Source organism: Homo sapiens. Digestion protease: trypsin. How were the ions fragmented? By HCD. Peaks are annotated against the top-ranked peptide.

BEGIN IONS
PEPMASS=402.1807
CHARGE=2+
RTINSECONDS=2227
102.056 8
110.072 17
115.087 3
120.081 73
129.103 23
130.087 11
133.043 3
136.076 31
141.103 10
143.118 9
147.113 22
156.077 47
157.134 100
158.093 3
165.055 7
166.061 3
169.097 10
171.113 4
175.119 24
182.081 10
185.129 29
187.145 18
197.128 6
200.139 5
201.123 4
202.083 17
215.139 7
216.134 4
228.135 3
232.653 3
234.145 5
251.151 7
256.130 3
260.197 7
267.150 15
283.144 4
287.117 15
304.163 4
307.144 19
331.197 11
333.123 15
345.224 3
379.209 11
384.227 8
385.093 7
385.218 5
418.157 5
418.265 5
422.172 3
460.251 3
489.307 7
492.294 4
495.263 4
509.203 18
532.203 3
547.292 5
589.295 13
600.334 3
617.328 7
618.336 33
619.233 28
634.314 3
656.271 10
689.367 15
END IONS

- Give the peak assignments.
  [(156.077, "y1 +H"), (287.117, "y2 +M"), (418.157, "y3 +M"), (532.203, "y4 +N"), (619.233, "y5 +S"), (185.129, "b2 +AL"), (157.134, "a2"), (333.123, "internal SNM"), (110.072, "imm. H")]

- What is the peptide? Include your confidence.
  ALSNMMH (98%)

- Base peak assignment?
  The signal at m/z 157.134 corresponds to a2, namely the first 2 residues (AL), charge 1+, minus CO.

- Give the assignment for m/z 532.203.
  m/z 532.203 = y4; the last 4 residues (NMMH), charge 1+.

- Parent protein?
  Troponin T, cardiac muscle (TNNT2, P45379), residues 187 to 193.

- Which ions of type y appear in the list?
  y1, y2, y3, y4 and y5.